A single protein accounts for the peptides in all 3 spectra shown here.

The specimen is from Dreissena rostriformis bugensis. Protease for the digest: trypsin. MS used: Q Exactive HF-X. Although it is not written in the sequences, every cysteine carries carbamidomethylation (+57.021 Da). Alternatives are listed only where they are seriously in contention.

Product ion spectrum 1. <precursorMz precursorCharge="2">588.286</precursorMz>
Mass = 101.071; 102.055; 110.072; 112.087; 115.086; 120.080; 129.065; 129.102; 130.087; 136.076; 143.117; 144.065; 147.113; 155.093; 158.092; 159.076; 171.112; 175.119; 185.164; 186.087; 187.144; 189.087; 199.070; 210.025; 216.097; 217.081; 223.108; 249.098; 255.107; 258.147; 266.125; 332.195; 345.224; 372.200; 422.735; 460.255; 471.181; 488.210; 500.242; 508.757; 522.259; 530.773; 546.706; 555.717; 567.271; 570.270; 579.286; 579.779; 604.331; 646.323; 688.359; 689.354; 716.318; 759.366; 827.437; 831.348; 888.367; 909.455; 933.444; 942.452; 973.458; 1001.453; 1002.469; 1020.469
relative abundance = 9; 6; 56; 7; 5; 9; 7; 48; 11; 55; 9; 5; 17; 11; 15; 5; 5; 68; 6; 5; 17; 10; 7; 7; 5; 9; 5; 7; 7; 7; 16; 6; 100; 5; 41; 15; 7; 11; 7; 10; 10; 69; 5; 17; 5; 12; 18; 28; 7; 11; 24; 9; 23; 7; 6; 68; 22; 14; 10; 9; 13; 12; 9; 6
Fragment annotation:
m/z 175.119: y1+
m/z 345.224: y3+
m/z 460.255: y4+
m/z 688.359: y6+
m/z 422.735: y7++
m/z 530.773: y9++
m/z 217.081: b2+
m/z 488.210: b4+
m/z 716.318: b6+
m/z 831.348: b7+
m/z 888.367: b8+
m/z 1001.453: b9+
m/z 158.092: y1-NH3+
m/z 827.437: y7-NH3+
m/z 522.259: y9-NH3++
m/z 199.070: b2-H2O+
m/z 471.181: b4-NH3+
m/z 189.087: a2+
m/z 973.458: a9+
m/z 579.286: p-H2O++
m/z 143.117: internal GI-CO
m/z 171.112: internal GI
m/z 102.055: immonium E
m/z 112.087: immonium R-NH3
Ranking:
1. DTDRVEDGIR, probability 0.99

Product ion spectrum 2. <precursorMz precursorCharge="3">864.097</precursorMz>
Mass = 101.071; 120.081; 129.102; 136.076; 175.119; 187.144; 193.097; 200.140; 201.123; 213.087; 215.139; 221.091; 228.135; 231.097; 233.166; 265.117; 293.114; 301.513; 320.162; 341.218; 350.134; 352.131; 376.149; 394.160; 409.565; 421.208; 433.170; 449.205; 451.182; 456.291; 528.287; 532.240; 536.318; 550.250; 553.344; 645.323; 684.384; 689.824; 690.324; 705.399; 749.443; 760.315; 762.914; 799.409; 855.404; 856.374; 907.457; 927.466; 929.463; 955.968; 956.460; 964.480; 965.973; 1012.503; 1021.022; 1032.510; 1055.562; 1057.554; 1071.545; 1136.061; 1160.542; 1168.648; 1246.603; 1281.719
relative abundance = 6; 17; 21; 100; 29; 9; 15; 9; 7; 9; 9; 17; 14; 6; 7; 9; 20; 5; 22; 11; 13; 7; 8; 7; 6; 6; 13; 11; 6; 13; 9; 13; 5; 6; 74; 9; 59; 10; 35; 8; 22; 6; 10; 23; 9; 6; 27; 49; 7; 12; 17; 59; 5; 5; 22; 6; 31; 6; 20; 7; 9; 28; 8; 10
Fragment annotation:
m/z 175.119: y1+
m/z 456.291: y4+
m/z 553.344: y5+
m/z 684.384: y6+
m/z 799.409: y7+
m/z 927.466: y8+
m/z 1055.562: y9+
m/z 528.287: y9++
m/z 1168.648: y10+
m/z 705.399: y12++
m/z 762.914: y13++
m/z 907.457: y16++
m/z 964.480: y17++
m/z 1021.022: y18++
m/z 1071.545: y19++
m/z 1136.061: y20++
m/z 320.162: b3+
m/z 449.205: b4+
m/z 550.250: b5+
m/z 536.318: y5-NH3+
m/z 955.968: y17-NH3++
m/z 1012.503: y18-NH3++
m/z 532.240: b5-H2O+
m/z 645.323: b6-H2O+
m/z 129.102: a2+
m/z 421.208: a4+
m/z 187.144: internal TI-CO
m/z 193.097: internal GY-CO
m/z 200.140: internal IN-CO
m/z 213.087: internal ET-H2O
m/z 215.139: internal TI
m/z 221.091: internal GY
m/z 228.135: internal IN
m/z 231.097: internal ET
m/z 265.117: internal YE-CO
m/z 293.114: internal YE
m/z 350.134: internal GYE
m/z 376.149: internal YET-H2O
m/z 394.160: internal YET
m/z 451.182: internal GYET
m/z 101.071: immonium Q
m/z 136.076: immonium Y
Ranking:
1. VGYETINSSDDQILKQDMPPALR, probability 0.99

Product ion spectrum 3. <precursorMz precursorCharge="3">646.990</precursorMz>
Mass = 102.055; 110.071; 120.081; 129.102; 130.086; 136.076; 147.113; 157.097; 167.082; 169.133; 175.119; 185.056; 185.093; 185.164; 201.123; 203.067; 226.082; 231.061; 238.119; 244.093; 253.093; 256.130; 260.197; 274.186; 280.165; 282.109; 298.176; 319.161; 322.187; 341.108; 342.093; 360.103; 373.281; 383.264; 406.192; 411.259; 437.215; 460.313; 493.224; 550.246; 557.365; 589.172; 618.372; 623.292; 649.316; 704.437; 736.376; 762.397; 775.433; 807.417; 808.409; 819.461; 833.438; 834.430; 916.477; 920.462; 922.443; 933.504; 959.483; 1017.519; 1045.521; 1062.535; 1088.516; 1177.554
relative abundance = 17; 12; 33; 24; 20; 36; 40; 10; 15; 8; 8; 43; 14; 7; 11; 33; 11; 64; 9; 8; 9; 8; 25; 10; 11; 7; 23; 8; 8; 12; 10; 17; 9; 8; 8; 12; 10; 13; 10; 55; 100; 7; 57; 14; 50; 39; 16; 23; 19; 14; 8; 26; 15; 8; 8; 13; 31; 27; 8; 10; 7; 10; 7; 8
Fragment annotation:
m/z 147.113: y1+
m/z 319.161: y3+
m/z 406.192: y4+
m/z 493.224: y5+
m/z 550.246: y6+
m/z 649.316: y7+
m/z 762.397: y8+
m/z 833.438: y9+
m/z 920.462: y10+
m/z 1017.519: y11+
m/z 322.187: b3+
m/z 437.215: b4+
m/z 623.292: b5+
m/z 736.376: b6+
m/z 807.417: b7+
m/z 922.443: b8+
m/z 1177.554: b11+
m/z 129.102: y1-H2O+
m/z 130.086: y1-NH3+
m/z 1088.516: b10-H2O+
m/z 238.119: internal PSA-H2O
m/z 256.130: internal PSA
m/z 110.071: immonium H
Ranking:
1. LAHDWLADPSALVGSSGDK, probability 0.99

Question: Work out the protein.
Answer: Vinculin (DPMN_012852, A0A9D4N7T8, Dreissena polymorpha).

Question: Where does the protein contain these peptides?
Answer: VGYETINSSDDQILKQDMPPALR (37-59), LAHDWLADPSALVGSSGDK (258-276), DTDRVEDGIR (607-616).

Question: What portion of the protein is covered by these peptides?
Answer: Sequence coverage is 5% (52 of 1009 residues).